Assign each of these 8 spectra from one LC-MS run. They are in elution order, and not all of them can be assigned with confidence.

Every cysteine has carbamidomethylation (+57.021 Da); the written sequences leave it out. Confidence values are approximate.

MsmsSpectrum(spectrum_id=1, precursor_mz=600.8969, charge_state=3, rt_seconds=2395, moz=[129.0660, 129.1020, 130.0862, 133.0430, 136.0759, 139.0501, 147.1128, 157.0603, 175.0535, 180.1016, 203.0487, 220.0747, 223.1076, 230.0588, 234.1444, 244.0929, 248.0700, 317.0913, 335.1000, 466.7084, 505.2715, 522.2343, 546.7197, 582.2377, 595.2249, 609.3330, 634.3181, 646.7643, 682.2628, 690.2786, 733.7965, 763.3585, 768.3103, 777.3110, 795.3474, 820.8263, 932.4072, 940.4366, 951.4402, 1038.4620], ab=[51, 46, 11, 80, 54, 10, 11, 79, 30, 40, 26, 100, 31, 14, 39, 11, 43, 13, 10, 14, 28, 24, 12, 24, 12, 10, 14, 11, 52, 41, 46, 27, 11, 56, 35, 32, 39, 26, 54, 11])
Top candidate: CSSSSEACHLCCQSK
Assignment confidence: firm
PTMs: only the fixed ones | Chemical formula: C66H109N23O28S4 | Calculated mass: 1799.6695 Da
Identified fragments: 147.1128 y1; 234.1444 y2; 522.2343 y4; 682.2628 y5; 795.3474 y6; 932.4072 y7; 466.7084 y7^2; 546.7197 y8^2; 582.2377 y9^2; 646.7643 y10^2; 690.2786 y11^2; 733.7965 y12^2; 777.3110 y13^2; 820.8263 y14^2; 248.0700 b2; 335.1000 b3; 129.1020 y1-H2O; 130.0862 y1-NH3; 768.3103 y13-H2O^2; 230.0588 b2-H2O; 317.0913 b3-H2O; 133.0430 a1; 220.0747 a2; 595.2249 p-NH3^3

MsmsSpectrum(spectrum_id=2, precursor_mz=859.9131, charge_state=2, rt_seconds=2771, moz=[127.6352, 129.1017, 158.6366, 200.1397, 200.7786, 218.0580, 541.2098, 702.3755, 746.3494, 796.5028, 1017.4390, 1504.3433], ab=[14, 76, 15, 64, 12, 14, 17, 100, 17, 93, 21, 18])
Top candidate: NLKDNTDTDPSAQATK
Assignment confidence: tentative
Identified fragments: 702.3755 y7; 746.3494 y14^2; 1017.4390 b9; 129.1017 y1-H2O; 200.1397 a2

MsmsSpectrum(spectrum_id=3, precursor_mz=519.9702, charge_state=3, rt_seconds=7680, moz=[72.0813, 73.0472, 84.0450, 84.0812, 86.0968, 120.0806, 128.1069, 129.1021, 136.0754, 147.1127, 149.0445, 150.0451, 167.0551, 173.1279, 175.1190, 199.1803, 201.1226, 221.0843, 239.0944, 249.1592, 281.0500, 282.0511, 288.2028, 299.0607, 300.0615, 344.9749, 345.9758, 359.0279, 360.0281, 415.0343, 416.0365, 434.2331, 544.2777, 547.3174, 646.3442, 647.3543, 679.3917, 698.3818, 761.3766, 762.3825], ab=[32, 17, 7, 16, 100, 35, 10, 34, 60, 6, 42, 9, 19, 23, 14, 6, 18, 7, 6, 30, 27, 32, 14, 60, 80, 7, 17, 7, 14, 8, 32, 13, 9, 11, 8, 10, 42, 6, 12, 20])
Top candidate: VTPTRTEIIISATR
Assignment confidence: good
PTMs: none | Chemical formula: C67H120N20O22 | Calculated mass: 1556.8886 Da
Identified fragments: 175.1190 y1; 434.2331 y4; 547.3174 y5; 679.3917 y12^2; 201.1226 b2; 173.1279 a2; 698.3818 int PTRTEI; 72.0813 immonium V; 84.0450 immonium E-H2O; 86.0968 immonium L/I

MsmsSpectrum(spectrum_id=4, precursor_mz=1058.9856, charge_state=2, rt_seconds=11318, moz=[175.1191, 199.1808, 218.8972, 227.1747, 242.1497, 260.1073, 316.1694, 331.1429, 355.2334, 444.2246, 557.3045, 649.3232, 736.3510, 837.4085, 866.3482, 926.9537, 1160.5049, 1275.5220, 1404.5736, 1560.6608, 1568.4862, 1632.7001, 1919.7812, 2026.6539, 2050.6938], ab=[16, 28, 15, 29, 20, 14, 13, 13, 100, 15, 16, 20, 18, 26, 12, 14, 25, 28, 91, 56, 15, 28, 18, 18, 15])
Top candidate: LLQMAGVEDCYTSSTGQTR
Assignment confidence: firm
PTMs: only the fixed ones | Chemical formula: C86H141N25O33S2 | Calculated mass: 2115.9565 Da
Identified fragments: 175.1191 y1; 649.3232 y6; 736.3510 y7; 837.4085 y8; 1160.5049 y10; 1275.5220 y11; 1404.5736 y12; 1560.6608 y14; 227.1747 b2; 355.2334 b3; 557.3045 b5; 444.2246 y4-NH3; 199.1808 a2; 242.1497 int LQ; 260.1073 int QM; 331.1429 int QMA

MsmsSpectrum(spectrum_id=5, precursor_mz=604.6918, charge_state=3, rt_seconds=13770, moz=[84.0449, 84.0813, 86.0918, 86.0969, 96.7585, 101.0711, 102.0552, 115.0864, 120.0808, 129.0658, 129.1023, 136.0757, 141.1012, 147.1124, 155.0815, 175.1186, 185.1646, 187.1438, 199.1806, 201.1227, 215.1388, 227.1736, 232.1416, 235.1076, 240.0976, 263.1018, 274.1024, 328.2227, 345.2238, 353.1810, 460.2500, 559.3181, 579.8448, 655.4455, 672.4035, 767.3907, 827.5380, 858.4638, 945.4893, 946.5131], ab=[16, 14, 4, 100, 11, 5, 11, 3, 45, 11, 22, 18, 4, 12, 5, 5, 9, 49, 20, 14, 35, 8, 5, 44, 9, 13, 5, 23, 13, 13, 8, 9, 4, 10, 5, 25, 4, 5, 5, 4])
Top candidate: EQLLLGPAYATPAVLKK
Assignment confidence: good
PTMs: none | Chemical formula: C85H142N20O23 | Calculated mass: 1811.0557 Da
Identified fragments: 147.1124 y1; 655.4455 y6; 328.2227 y6^2; 827.5380 y8; 579.8448 y11^2; 129.1023 y1-H2O; 240.0976 b2-H2O; 353.1810 b3-H2O; 102.0552 a1; 84.0449 immonium E-H2O; 84.0813 immonium K-NH3; 86.0969 immonium L/I; 101.0711 immonium Q; 136.0757 immonium Y

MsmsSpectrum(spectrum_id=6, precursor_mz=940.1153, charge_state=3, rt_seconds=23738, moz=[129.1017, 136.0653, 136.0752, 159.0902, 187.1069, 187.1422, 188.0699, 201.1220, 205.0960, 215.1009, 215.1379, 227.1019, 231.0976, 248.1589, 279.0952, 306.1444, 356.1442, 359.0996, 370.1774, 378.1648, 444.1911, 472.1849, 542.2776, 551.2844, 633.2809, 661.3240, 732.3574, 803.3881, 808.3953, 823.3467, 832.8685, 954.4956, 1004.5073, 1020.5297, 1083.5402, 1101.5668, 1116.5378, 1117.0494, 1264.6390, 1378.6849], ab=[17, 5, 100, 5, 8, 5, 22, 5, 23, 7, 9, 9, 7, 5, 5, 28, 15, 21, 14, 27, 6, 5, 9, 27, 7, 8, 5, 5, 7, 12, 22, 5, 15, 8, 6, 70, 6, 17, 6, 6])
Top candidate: VDYITEIASADDFNYPPVFFEHTK
Assignment confidence: good
PTMs: none | Chemical formula: C132H184N28O41 | Calculated mass: 2817.3174 Da
Identified fragments: 248.1589 y2; 661.3240 y5; 808.3953 y6; 1004.5073 y8; 1101.5668 y9; 551.2844 y9^2; 1264.6390 y10; 1378.6849 y11; 215.1009 b2; 378.1648 b3; 129.1017 y1-H2O; 1083.5402 y9-H2O; 542.2776 y9-H2O^2; 187.1069 a2; 187.1422 int IT-CO; 215.1379 int IT; 231.0976 int TE; 279.0952 int DY; 136.0752 immonium Y

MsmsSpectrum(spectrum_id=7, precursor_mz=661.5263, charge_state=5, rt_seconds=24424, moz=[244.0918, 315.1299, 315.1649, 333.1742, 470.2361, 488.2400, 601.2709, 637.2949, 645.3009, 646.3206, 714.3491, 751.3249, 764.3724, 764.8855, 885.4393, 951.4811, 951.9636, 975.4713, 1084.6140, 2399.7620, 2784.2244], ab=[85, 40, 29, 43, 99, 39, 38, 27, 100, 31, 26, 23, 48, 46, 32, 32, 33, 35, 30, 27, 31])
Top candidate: ELKLDEFITHTMSLENINEAFNLMHEGK
Assignment confidence: good
PTMs: none | Chemical formula: C145H227N37O47S2 | Calculated mass: 3302.5951 Da
Identified fragments: 333.1742 y3; 470.2361 y4; 601.2709 y5; 714.3491 y6; 975.4713 y8; 488.2400 y8^2; 645.3009 y11^2; 951.4811 b16^2; 315.1649 y3-H2O; 764.3724 b13-H2O^2; 764.8855 b13-NH3^2; 885.4393 b15-H2O^2; 244.0918 int EN; 315.1299 int NEA

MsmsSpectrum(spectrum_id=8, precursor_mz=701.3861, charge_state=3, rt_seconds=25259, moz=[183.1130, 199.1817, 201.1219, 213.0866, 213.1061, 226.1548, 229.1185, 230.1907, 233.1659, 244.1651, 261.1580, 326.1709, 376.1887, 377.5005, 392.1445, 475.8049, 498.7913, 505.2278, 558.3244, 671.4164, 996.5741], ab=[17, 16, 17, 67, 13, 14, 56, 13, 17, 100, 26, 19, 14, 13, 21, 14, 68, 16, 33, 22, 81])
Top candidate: LDEFLFLDLPDIISQVPK
Assignment confidence: good
PTMs: none | Chemical formula: C100H156N20O29 | Calculated mass: 2101.1347 Da
Identified fragments: 244.1651 y2; 558.3244 y5; 671.4164 y6; 996.5741 y9; 498.7913 y9^2; 229.1185 b2; 505.2278 b4; 226.1548 y2-H2O; 201.1219 a2; 213.0866 int PD; 233.1659 int FL-CO; 261.1580 int FL; 326.1709 int DLP; 376.1887 int FLD; 392.1445 int DEF

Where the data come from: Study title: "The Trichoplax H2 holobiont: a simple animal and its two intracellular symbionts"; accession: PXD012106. This one is from Trichoplax sp. H2. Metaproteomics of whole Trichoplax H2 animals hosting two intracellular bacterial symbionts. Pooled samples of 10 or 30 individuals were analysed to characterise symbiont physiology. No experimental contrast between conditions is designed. FASP digestion of pooled Trichoplax (10 or 30 animals), 0.8-3 ug peptide, nanoLC 75 cm C18 column with 460 min gradient, Q Exactive Plus. Recorded for this sample: material: whole animals. Enzyme used for proteolysis: trypsin. The fragmentation method was HCD.